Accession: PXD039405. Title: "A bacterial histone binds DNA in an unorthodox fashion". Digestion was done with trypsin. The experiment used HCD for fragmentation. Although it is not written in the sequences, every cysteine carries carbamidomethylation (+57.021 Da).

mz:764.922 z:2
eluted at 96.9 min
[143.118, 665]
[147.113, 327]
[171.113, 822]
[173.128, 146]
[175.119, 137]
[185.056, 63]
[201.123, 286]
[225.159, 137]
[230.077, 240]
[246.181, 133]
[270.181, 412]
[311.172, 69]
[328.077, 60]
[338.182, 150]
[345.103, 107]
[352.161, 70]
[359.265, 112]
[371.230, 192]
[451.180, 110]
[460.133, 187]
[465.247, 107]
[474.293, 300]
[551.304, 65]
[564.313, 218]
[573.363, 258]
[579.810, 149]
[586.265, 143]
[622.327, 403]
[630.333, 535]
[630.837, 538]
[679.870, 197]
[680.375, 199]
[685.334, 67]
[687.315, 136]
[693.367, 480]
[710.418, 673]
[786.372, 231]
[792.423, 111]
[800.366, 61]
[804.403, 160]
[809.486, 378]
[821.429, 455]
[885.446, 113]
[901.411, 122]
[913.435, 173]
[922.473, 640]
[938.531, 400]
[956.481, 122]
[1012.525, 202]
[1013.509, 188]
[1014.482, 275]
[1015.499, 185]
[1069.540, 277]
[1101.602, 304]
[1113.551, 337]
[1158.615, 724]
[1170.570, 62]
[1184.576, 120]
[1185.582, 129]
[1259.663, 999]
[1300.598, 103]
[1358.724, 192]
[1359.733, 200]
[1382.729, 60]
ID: GIVTGYEVHVDLVK (prob. 0.50); GLVTGYEVHVDLVK (prob. 0.50)
Peak assignments (top candidate):
mz,ion
143.118,a2
147.113,y1
171.113,b2
173.128,internal-VT-CO
201.123,internal-VT
246.181,y2
270.181,b3
352.161,internal-HVD
359.265,y3
371.230,b4
451.180,internal-TGYE
465.247,internal-EVHV
474.293,y4
551.304,y9++
573.363,y5
579.810,y10++
630.333,y11++
630.837,y11++ 13C
679.870,y12++
680.375,y12++ 13C
710.418,y6
809.486,y7
938.531,y8
956.481,b9
1101.602,y9
1158.615,y10
1170.570,b11
1259.663,y11
1358.724,y12
1359.733,y12 13C
1382.729,b13
Probably mixed in: DNDDFTQAGNLYR, charge 2, m/z 764.84; its peaks: y1 175.119, b2 230.077, y2 338.182, b3 345.103, b4 460.133, y5 622.327, y6 693.367, y7 821.429, y8 922.473, y9 1069.540, y10 1184.576